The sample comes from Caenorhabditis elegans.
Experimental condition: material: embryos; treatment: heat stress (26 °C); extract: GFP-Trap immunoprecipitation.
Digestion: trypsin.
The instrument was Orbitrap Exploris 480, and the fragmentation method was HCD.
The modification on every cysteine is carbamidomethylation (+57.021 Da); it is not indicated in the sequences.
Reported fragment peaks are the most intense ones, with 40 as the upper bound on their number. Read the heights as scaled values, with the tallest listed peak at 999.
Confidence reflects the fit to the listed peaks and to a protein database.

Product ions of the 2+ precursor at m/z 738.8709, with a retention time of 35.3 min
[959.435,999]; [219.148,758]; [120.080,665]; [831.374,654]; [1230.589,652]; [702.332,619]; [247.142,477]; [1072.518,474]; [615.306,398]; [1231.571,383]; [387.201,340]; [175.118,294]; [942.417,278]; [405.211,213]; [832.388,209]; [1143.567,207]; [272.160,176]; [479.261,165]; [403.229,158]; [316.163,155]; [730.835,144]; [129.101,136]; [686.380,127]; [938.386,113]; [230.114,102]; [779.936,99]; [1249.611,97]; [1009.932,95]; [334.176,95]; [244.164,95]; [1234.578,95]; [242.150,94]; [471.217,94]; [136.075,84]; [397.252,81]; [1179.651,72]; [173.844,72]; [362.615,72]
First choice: FVSAIQESPDLDR (0.99)
Modified residues: none
Formula: C64H101N17O23
Calculated mass: 1475.7256 Da
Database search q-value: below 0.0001
Neutral mass: 1475.727 Da
Order taken from the database: F1-V2, P9-D10, L11-D12
Matched peaks:
- F immonium, 120.080
- y1+, 175.118
- a2+, 219.148
- int(IQ), 242.150
- b2+, 247.142
- int(SAI), 272.160
- b3-H2O+, 316.163
- b3+, 334.176
- b4-H2O+, 387.201
- y3+, 403.229
- b4+, 405.211
- y8-H2O++, 471.217
- y5+, 615.306
- y6+, 702.332
- y7+, 831.374
- y8-NH3+, 942.417
- y8+, 959.435
- y9+, 1072.518
- y10+, 1143.567
- y11+, 1230.589